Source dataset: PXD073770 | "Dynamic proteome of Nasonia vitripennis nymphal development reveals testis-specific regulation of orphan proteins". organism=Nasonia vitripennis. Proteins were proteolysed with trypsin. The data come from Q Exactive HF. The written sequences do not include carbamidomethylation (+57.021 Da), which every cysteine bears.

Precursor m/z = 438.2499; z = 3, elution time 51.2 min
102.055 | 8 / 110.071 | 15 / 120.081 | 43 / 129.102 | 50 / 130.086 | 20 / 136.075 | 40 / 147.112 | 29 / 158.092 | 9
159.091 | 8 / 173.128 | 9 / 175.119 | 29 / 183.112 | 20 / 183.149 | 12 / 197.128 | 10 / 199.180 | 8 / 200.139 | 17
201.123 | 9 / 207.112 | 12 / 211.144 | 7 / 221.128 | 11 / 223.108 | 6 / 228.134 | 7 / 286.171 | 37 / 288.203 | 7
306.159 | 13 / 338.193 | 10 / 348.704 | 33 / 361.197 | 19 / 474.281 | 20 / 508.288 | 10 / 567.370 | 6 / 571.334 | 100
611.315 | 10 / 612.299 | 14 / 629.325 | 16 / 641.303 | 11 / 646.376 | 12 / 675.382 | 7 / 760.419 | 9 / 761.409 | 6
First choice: QVDKSAIPLWR 0.99
Chemical formula: C60H97N17O16 | Theoretical neutral mass: 1311.7299 Da | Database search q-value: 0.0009 | Source protein: Uncharacterized protein (A0A7M7IVX4) | Measured neutral mass: 1311.728 Da | Residues the ladder does not order: Q1-V2, D3-A6
Ion assignments: y_1-NH3 158.092, imm. W 159.091, y_1 175.119, internal IP-CO 183.149, a_2 200.139, internal IP 211.144, b_2 228.134, y_4^2 286.171, b_6-H2O^2 306.159, y_2 361.197, y_3 474.281, y_4 571.334, b_6-H2O 611.315, b_6-NH3 612.299, b_6 629.325